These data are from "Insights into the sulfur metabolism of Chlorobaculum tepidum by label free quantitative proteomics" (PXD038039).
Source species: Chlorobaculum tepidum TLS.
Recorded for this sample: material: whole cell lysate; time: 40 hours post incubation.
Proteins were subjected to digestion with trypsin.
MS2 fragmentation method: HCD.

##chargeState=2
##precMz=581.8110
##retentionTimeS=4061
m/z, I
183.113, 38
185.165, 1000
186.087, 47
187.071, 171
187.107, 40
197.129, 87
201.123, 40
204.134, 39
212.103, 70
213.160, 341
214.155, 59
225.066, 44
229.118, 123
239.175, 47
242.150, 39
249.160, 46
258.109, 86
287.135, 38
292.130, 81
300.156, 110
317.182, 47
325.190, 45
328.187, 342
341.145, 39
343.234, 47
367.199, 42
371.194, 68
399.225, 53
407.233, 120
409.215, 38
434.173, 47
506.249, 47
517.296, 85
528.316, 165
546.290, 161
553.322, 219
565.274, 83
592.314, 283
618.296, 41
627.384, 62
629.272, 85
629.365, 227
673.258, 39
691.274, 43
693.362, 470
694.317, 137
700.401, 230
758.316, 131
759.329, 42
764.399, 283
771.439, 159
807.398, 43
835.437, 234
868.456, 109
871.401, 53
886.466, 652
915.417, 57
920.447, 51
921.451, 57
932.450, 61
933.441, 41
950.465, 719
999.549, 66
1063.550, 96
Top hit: VLDAATGQM[Oxidation]LK [very strong]
Mods: oxidation on M9
Calculated mass: 1161.6064 Da
Precursor error: +0.9 ppm
Explained intensity: 73%
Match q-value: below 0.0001
Source protein: WD-repeat family protein (CT1986, Q8KB12)
Position in protein: 241-251
Protein's organism: Chlorobaculum tepidum
Annotation: 185.165 -> a2 | 186.087 -> internal-GQ | 187.071 -> internal-DA | 201.123 -> internal-LD-CO | 213.160 -> b2 | 229.118 -> internal-LD | 258.109 -> internal-DAA | 287.135 -> internal-TGQ | 300.156 -> internal-LDA | 328.187 -> b3 | 343.234 -> y3-CH4SO | 371.194 -> internal-LDAA | 399.225 -> b4 | 407.233 -> y3 | 409.215 -> y8-H2O++ | 434.173 -> internal-TGQM[Oxidation] | 528.316 -> y5-CH4SO | 592.314 -> y5 | 629.365 -> y6-CH4SO | 693.362 -> y6 | 700.401 -> y7-CH4SO | 764.399 -> y7 | 771.439 -> y8-CH4SO | 835.437 -> y8 | 886.466 -> y9-CH4SO | 932.450 -> y9-H2O | 933.441 -> y9-NH3 | 950.465 -> y9 | 999.549 -> y10-CH4SO | 1063.550 -> y10